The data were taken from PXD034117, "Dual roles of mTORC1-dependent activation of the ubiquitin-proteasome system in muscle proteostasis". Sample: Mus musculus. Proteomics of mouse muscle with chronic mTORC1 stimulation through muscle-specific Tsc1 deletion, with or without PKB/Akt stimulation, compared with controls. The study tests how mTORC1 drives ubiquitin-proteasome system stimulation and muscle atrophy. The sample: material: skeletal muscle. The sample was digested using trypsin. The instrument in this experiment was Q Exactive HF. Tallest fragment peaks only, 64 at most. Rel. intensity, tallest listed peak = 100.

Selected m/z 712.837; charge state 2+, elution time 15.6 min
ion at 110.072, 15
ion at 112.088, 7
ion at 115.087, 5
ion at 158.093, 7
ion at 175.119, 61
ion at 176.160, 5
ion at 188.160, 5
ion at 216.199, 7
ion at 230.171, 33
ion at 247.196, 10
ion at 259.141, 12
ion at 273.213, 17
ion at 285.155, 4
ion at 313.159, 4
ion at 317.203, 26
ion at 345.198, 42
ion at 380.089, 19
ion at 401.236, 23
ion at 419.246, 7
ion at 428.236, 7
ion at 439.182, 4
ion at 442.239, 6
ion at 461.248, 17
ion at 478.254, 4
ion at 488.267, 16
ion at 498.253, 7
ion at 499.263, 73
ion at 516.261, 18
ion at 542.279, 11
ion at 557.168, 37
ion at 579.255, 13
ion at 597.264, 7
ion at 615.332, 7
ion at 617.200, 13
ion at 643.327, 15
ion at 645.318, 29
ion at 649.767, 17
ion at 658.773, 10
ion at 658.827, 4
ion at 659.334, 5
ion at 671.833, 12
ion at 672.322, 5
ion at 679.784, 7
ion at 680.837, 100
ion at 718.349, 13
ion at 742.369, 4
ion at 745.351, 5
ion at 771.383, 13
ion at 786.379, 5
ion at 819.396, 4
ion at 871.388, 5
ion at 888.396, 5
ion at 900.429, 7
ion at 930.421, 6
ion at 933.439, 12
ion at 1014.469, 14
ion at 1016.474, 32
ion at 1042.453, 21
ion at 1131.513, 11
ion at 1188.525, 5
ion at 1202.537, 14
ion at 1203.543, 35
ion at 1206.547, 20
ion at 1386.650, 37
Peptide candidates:
#1 (tmt)-DM(ox)NTQENATR - 99%
Calculated monoisotopic mass: 1423.6564 Da | Share of listed intensity explained: 42% | Cleavages seen: 6 of 9 | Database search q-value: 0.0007 | Source protein: ATP-binding cassette sub-family B member 6 (Abcb6, Q9DC29) | Species: Mus musculus | Precursor neutral mass: 1423.659 Da
Peaks accounted for:
ion at 110.072, 15 ?
ion at 112.088, 7 Imm-R-NH3
ion at 115.087, 5 ?
ion at 158.093, 7 y1-NH3
ion at 175.119, 61 y1
ion at 176.160, 5 ?
ion at 188.160, 5 ?
ion at 216.199, 7 ?
ion at 230.171, 33 tag ion
ion at 247.196, 10 ?
ion at 259.141, 12 y2-NH3
ion at 273.213, 17 ?
ion at 285.155, 4 ?
ion at 313.159, 4 ?
ion at 317.203, 26 a1
ion at 345.198, 42 b1
ion at 380.089, 19 ?
ion at 401.236, 23 ?
ion at 419.246, 7 ?
ion at 428.236, 7 b2-CH4SO
ion at 439.182, 4 ?
ion at 442.239, 6 ?
ion at 461.248, 17 y4
ion at 478.254, 4 ?
ion at 488.267, 16 ?
ion at 498.253, 7 ?
ion at 499.263, 73 ?
ion at 516.261, 18 ?
ion at 542.279, 11 b3-CH4SO
ion at 557.168, 37 ?
ion at 579.255, 13 ?
ion at 597.264, 7 ?
ion at 615.332, 7 ?
ion at 617.200, 13 ?
ion at 643.327, 15 b4-CH4SO
ion at 645.318, 29 ?
ion at 649.767, 17 ?
ion at 658.773, 10 ?
ion at 658.827, 4 ?
ion at 659.334, 5 ?
ion at 671.833, 12 ?
ion at 672.322, 5 ?
ion at 679.784, 7 ?
ion at 680.837, 100 precursor-CH4SO(2+)
ion at 718.349, 13 y6
ion at 742.369, 4 ?
ion at 745.351, 5 ?
ion at 771.383, 13 b5-CH4SO
ion at 786.379, 5 ?
ion at 819.396, 4 y7
ion at 871.388, 5 ?
ion at 888.396, 5 ?
ion at 900.429, 7 b6-CH4SO
ion at 930.421, 6 ?
ion at 933.439, 12 y8
ion at 1014.469, 14 b7-CH4SO
ion at 1016.474, 32 y9-CH4SO
ion at 1042.453, 21 ?
ion at 1131.513, 11 ?
ion at 1188.525, 5 ?
ion at 1202.537, 14 ?
ion at 1203.543, 35 ?
ion at 1206.547, 20 ?
ion at 1386.650, 37 ?